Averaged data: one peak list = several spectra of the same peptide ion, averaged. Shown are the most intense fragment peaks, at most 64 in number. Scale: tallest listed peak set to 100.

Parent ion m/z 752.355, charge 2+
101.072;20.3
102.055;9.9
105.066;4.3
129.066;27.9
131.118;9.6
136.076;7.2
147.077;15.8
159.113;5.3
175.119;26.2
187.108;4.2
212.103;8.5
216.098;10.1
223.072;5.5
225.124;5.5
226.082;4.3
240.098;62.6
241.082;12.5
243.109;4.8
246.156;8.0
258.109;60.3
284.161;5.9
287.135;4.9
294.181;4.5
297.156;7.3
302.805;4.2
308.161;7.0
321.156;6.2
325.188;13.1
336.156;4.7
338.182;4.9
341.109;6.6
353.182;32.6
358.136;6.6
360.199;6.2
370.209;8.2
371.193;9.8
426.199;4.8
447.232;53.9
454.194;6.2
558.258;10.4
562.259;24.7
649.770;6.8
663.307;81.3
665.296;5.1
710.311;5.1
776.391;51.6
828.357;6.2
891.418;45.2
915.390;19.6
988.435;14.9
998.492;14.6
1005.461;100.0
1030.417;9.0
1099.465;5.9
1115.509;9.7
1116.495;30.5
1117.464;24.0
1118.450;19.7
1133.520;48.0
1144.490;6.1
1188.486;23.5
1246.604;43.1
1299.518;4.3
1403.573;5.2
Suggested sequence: EQLQNDITDSNAR 99%
Formula: C59H98N20O26
Matched intensity: 70%
Bonds covered: 11 of 12
Fragment assignments: 175.119 y1 | 246.156 y2 | 360.199 y3 | 447.232 y4 | 562.259 y5 | 663.307 y6 | 776.391 y7 | 891.418 y8 | 1005.461 y9 | 1133.520 y10 | 1246.604 y11 | 258.109 b2 | 371.193 b3 | 988.435 y9-NH3 | 1115.509 y10-H2O | 1116.495 y10-NH3 | 558.258 y10-H2O²⁺ | 240.098 b2-H2O | 241.082 b2-NH3 | 353.182 b3-H2O | 710.311 b6-H2O | 102.055 a1 | 243.109 internal-QN | 358.136 internal-QND | 370.209 internal-QLQ | 101.072 imm(Q)

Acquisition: Taxonomy: Escherichia coli. Fragmentation technique: HCD.